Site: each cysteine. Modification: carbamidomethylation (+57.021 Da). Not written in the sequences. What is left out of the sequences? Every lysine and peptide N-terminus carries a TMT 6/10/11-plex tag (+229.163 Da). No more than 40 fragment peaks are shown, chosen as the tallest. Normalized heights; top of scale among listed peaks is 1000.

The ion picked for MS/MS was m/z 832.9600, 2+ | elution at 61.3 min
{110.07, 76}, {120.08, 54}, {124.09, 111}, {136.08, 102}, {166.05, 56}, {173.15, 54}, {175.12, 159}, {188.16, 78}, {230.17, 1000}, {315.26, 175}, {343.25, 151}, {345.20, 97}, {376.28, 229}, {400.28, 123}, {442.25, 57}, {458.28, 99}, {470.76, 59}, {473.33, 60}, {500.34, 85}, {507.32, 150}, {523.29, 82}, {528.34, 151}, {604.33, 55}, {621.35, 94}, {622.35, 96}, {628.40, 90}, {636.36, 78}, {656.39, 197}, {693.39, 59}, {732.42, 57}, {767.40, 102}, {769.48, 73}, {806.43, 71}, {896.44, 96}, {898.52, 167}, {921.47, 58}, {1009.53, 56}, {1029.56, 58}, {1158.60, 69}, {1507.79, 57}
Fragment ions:
* 376.28 = y1
* 507.32 = y2
* 636.36 = y3
* 767.40 = y4
* 896.44 = y5
* 1009.53 = y6
* 343.25 = b1
* 400.28 = b2
* 528.34 = b3
* 656.39 = b4
* 769.48 = b5
* 898.52 = b6
* 1029.56 = b7
* 1158.60 = b8
* 315.26 = a1
* 500.34 = a3
* 628.40 = a4
* 230.17 = whole tag
Top hit: IGQQIEMEMK (prob. 0.99)
PTMs: only the fixed ones
Calculated monoisotopic mass: 1663.9043 Da
Intensity explained: 64%
Bonds covered: 9 of 9
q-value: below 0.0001
Species: Mus musculus
Observed mass: 1663.905 Da
Order not shown by the fragments: none

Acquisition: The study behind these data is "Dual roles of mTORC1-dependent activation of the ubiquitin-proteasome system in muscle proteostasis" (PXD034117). Sample origin: Mus musculus. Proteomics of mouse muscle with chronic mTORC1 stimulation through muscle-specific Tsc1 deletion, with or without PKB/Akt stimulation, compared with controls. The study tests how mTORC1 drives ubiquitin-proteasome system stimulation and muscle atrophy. Recorded for this sample: material: skeletal muscle. Peptides were generated by digestion with trypsin. The mass spectrometer used for acquisition was Q Exactive HF.